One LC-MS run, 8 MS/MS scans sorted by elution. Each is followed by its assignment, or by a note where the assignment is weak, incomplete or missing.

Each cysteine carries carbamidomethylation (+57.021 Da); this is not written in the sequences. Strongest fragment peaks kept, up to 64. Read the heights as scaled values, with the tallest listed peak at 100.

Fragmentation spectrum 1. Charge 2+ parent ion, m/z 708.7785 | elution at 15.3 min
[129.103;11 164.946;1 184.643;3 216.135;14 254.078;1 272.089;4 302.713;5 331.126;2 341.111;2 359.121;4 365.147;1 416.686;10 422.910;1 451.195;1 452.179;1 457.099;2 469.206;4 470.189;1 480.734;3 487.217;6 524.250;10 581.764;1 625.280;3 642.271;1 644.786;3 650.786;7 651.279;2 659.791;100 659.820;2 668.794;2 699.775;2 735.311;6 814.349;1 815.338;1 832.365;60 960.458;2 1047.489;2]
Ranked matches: {"S[Phospho]SDSKPPSCSER": 0.95, "SS[Phospho]DSKPPSCSER": 0.05}
Localization is not certain.
Theoretical neutral mass: 1415.5388 Da
Explained intensity: 81%
Stretches of unproven order: P7-R12
Ions assigned (first sequence):
- 735.311: y(6)
- 832.365: y(7)
- 416.686: y(7)++
- 960.458: y(8)
- 480.734: y(8)++
- 1047.489: y(9)
- 524.250: y(9)++
- 581.764: y(10)++
- 625.280: y(11)++
- 457.099: b(4)
- 814.349: y(7)-H2O
- 815.338: y(7)-NH3
- 272.089: b(3)-H3PO4
- 359.121: b(4)-H3PO4
- 487.217: b(5)-H3PO4
- 659.791: parent-H3PO4++
- 699.775: parent-H2O++
- 216.135: internal SK

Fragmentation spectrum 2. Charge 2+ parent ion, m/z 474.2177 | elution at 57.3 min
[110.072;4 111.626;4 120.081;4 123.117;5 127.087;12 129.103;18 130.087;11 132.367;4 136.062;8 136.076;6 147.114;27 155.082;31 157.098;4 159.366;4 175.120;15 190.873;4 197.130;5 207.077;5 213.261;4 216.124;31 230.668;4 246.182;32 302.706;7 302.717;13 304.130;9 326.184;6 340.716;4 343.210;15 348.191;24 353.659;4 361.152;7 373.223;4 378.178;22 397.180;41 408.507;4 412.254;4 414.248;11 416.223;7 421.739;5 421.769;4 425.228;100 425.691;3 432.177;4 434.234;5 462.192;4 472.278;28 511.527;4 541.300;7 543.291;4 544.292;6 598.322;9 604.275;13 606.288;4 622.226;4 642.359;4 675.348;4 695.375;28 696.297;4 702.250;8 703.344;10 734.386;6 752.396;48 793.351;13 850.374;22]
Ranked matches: {"PGPGS[Phospho]PEVK": 0.99}
Theoretical neutral mass: 946.4161 Da
Explained intensity: 66%
Stretches of unproven order: G4-S5, P6-E7
Ions assigned:
- 147.114: y(1)
- 246.182: y(2)
- 472.278: y(4)
- 696.297: y(6)
- 793.351: y(7)
- 397.180: y(7)++
- 850.374: y(8)
- 425.691: y(8)++
- 155.082: b(2)
- 702.250: b(7)
- 129.103: y(1)-H2O
- 130.087: y(1)-NH3
- 541.300: y(5)-H3PO4
- 598.322: y(6)-H3PO4
- 695.375: y(7)-H3PO4
- 348.191: y(7)-H3PO4++
- 752.396: y(8)-H3PO4
- 378.178: b(5)-H3PO4
- 604.275: b(7)-H3PO4
- 703.344: b(8)-H3PO4
- 127.087: a(2)
- 425.228: parent-H3PO4++

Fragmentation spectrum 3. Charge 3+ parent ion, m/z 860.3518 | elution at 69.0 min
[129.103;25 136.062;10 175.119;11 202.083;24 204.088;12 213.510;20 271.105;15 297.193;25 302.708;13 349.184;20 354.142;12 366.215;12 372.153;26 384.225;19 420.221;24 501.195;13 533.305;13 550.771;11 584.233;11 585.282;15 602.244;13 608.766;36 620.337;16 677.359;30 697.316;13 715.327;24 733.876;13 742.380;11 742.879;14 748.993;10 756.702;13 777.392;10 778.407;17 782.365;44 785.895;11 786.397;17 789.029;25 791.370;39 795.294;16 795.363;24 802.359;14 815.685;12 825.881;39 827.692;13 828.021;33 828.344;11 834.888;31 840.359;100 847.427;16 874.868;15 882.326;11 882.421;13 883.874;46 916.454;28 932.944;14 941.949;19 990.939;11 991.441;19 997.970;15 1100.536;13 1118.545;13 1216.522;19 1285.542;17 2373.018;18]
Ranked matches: {"SNS[Phospho]TETLSPAKS[Phospho]PSSS[Phospho]TGSIASSR": 0.70, "SNST[Phospho]ETLSPAKS[Phospho]PSSS[Phospho]TGSIASSR": 0.10, "SNS[Phospho]TETLSPAKS[Phospho]PSS[Phospho]STGSIASSR": 0.05}
Localization is not certain.
Ions assigned (first sequence):
- 175.119: y(1)
- 349.184: y(3)
- 420.221: y(4)
- 533.305: y(5)
- 620.337: y(6)
- 677.359: y(7)
- 778.407: y(8)
- 1216.522: y(12)
- 608.766: y(12)++
- 840.359: y(16)++
- 883.874: y(17)++
- 990.939: y(19)++
- 202.083: b(2)
- 847.427: y(9)-H3PO4
- 1118.545: y(12)-H3PO4
- 1285.542: y(13)-H3PO4
- 791.370: y(16)-H3PO4++
- 834.888: y(17)-H3PO4++
- 874.868: y(17)-H2O++
- 941.949: y(19)-H3PO4++
- 271.105: b(3)-H3PO4
- 372.153: b(4)-H3PO4
- 501.195: b(5)-H3PO4
- 602.244: b(6)-H3PO4
- 715.327: b(7)-H3PO4
- 795.294: b(7)-H2O
- 802.359: b(8)-H3PO4
- 882.326: b(8)-H2O
- 827.692: parent-H3PO4+++
- 297.193: internal PAK
- 384.225: internal SPAK
- 828.021: parent-H3PO4+++ M+1
- 991.441: y(19)++ M+1

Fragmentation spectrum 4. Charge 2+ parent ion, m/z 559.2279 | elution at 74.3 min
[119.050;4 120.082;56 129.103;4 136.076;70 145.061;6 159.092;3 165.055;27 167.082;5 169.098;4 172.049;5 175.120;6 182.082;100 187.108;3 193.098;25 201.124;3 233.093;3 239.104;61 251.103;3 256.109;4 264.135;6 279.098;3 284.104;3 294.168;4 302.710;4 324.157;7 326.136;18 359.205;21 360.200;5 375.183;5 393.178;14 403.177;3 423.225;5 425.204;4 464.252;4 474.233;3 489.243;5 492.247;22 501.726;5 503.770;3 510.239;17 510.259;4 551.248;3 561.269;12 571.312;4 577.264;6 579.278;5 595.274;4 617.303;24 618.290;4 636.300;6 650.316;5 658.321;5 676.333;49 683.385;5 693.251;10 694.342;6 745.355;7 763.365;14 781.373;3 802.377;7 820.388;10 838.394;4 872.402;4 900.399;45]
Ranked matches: {"TTS[Phospho]PPEVSGY": 0.60, "TT[Phospho]SPPEVSGY": 0.10, "T[Phospho]TSPPEVSGY": 0.05}
Localization is not certain.
Ions assigned (first sequence):
- 182.082: y(1)
- 239.104: y(2)
- 326.136: y(3)
- 425.204: y(4)
- 693.251: b(6)
- 595.274: b(6)-H3PO4
- 694.342: b(7)-H3PO4
- 781.373: b(8)-H3PO4
- 838.394: b(9)-H3PO4
- 510.239: parent-H3PO4++
- 324.157: internal PPE
- 423.225: internal PPEV
- 510.259: internal PPEVS
- 136.076: imm(Y)

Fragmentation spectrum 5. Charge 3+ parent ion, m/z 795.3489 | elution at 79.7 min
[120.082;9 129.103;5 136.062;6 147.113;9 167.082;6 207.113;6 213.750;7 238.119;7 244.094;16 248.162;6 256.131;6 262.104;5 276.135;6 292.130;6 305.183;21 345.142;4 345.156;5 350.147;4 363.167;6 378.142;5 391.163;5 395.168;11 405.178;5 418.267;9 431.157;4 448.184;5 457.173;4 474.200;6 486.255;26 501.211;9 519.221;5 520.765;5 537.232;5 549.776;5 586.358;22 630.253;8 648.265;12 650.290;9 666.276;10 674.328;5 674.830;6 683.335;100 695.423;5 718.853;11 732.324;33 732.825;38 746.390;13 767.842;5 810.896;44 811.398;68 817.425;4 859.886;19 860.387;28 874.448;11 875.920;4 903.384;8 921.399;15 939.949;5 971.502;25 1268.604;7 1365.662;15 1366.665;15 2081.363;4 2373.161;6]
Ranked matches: {"SSSFGAEPSAPGGGGS[Phospho]PGACPALGTK": 0.99}
Theoretical neutral mass: 2383.0152 Da
Explained intensity: 83%
Stretches of unproven order: F4-A6, P8-S9, P11-S16, P21-A22
Ions assigned:
- 147.113: y(1)
- 248.162: y(2)
- 305.183: y(3)
- 418.267: y(4)
- 586.358: y(6)
- 746.390: y(7)
- 817.425: y(8)
- 874.448: y(9)
- 971.502: y(10)
- 486.255: y(10)++
- 732.324: y(16)++
- 767.842: y(17)++
- 859.886: y(19)++
- 262.104: b(3)
- 537.232: b(6)
- 666.276: b(7)
- 921.399: b(10)
- 129.103: y(1)-H2O
- 520.765: y(11)-H3PO4++
- 1268.604: y(15)-H3PO4
- 1365.662: y(16)-H3PO4
- 683.335: y(16)-H3PO4++
- 718.853: y(17)-H3PO4++
- 810.896: y(19)-H3PO4++
- 244.094: b(3)-H2O
- 391.163: b(4)-H2O
- 448.184: b(5)-H2O
- 519.221: b(6)-H2O
- 648.265: b(7)-H2O
- 903.384: b(10)-H2O
- 238.119: internal PSA-H2O
- 256.131: internal PSA
- 276.135: internal FGA
- 292.130: internal SFG
- 363.167: internal SFGA
- 405.178: internal FGAE
- 120.082: imm(F)
- 732.825: y(16)++ M+1
- 811.398: y(19)-H3PO4++ M+1
- 860.387: y(19)++ M+1
- 1366.665: y(16)-H3PO4 M+1

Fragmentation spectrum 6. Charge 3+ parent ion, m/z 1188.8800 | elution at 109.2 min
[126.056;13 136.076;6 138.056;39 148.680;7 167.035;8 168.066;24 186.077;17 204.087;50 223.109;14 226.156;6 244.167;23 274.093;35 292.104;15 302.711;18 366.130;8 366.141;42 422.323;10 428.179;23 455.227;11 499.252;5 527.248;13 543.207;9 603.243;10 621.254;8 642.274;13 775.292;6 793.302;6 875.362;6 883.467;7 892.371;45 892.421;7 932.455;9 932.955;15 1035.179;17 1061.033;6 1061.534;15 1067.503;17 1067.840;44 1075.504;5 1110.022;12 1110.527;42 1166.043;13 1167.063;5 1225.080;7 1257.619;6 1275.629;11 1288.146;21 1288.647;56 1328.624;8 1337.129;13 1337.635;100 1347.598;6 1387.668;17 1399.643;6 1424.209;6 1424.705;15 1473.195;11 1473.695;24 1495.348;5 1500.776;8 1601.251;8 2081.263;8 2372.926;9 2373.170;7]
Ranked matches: {"SYDPSAGDVPQTQPEEPVS[Phospho]PKPSPTFMELEPK": 0.90}
Theoretical neutral mass: 3563.6055 Da
Explained intensity: 35%
Stretches of unproven order: S1-D3, P4-A6, G7-D8, P10-Q13, P14-E16, P17-S19, P20-K21, P22-E30, P31-K32
Ions assigned:
- 244.167: y(2)
- 1275.629: y(11)
- 1500.776: y(13)
- 932.455: y(16)++
- 1110.022: y(19)++
- 1337.129: y(23)++
- 366.130: b(3)
- 621.254: b(6)
- 793.302: b(8)
- 892.371: b(9)
- 226.156: y(2)-H2O
- 1257.619: y(11)-H2O
- 883.467: y(16)-H3PO4++
- 1061.033: y(19)-H3PO4++
- 1288.146: y(23)-H3PO4++
- 1328.624: y(23)-NH3++
- 603.243: b(6)-H2O
- 775.292: b(8)-H2O
- 223.109: a(2)
- 428.179: internal PSAGD
- 455.227: internal PQTQ
- 527.248: internal PSAGDV
- 136.076: imm(Y)
- 932.955: y(16)++ M+1
- 1061.534: y(19)-H3PO4++ M+1
- 1288.647: y(23)-H3PO4++ M+1

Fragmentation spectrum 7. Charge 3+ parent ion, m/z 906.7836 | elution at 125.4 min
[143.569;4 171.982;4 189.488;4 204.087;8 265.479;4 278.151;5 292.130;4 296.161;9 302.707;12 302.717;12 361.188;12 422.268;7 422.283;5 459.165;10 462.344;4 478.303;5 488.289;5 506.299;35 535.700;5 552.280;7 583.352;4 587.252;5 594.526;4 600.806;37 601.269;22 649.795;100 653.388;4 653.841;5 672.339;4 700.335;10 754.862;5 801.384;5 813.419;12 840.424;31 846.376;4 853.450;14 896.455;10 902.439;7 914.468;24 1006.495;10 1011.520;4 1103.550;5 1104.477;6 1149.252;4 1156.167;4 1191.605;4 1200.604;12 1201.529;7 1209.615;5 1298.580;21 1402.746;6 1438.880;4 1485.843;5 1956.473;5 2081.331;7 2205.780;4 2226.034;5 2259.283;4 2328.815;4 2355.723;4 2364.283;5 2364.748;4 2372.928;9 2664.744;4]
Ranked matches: {"CPTEVLLTPPTPLPPPS[Phospho]PPPTASDR picked at isotope +1": 0.90}
Theoretical neutral mass: 2716.3183 Da
Explained intensity: 69%
Stretches of unproven order: C1-V5, P10-T11, P12-L13, P16-S17, P18-R25
Ions assigned:
- 840.424: y(8)
- 1104.477: y(10)
- 1201.529: y(11)
- 601.269: y(11)++
- 1298.580: y(12)
- 649.795: y(12)++
- 754.862: y(14)++
- 902.439: y(17)++
- 587.252: b(5)
- 700.335: b(6)
- 813.419: b(7)
- 914.468: b(8)
- 1011.520: b(9)
- 1209.615: b(11)
- 1006.495: y(10)-H3PO4
- 1103.550: y(11)-H3PO4
- 552.280: y(11)-H3PO4++
- 1200.604: y(12)-H3PO4
- 600.806: y(12)-H3PO4++
- 853.450: y(17)-H3PO4++
- 896.455: b(8)-H2O
- 1191.605: b(11)-H2O
- 672.339: a(6)
- 278.151: internal TPP-H2O
- 296.161: internal TPP
- 459.165: internal PPPS[Phospho]
- 506.299: internal PPTPL
- 653.388: internal PTEVLL

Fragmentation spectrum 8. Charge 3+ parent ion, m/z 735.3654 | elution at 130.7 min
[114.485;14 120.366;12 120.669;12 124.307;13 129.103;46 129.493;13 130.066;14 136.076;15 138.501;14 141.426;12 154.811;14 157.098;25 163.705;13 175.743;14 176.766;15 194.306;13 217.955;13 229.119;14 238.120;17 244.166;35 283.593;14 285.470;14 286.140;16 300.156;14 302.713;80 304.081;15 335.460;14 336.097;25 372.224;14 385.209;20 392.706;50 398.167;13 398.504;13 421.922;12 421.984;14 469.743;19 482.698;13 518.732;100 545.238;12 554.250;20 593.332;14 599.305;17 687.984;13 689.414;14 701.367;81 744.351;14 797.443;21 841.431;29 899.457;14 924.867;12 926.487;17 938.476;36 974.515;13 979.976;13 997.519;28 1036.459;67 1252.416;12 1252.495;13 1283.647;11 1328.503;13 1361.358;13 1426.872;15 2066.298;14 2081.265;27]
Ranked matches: {"GVIDLAEVEAVAPGT[Phospho]PTMGAPK picked at isotope +1": 0.99}
Theoretical neutral mass: 2202.0643 Da
Explained intensity: 50%
Stretches of unproven order: G1-V2, I3-D4, L5-V8, P13-T15, P16-M18, G19-A20, P21-K22
Ions assigned:
- 244.166: y(2)
- 372.224: y(4)
- 701.367: y(7)
- 1036.459: y(10)
- 518.732: y(10)++
- 554.250: y(11)++
- 157.098: b(2)
- 385.209: b(4)
- 797.443: b(8)
- 926.487: b(9)
- 997.519: b(10)
- 392.706: y(8)-H3PO4++
- 841.431: y(9)-H3PO4
- 938.476: y(10)-H3PO4
- 469.743: y(10)-H3PO4++
- 744.351: y(15)-H2O++
- 129.103: a(2)
- 229.119: internal ID
- 300.156: internal DLA
- 336.097: internal PGT[Phospho]

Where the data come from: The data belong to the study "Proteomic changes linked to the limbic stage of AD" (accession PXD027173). The sample is from Homo sapiens. Recorded for this sample: material: brain tissue, perirhinal cortex; clinical group: Alzheimer's disease (Braak stage III-IV); extract: Fe(III)-IMAC phosphopeptide enrichment. Digestion was done with trypsin. Which instrument and fragmentation? Q Exactive HF and HCD.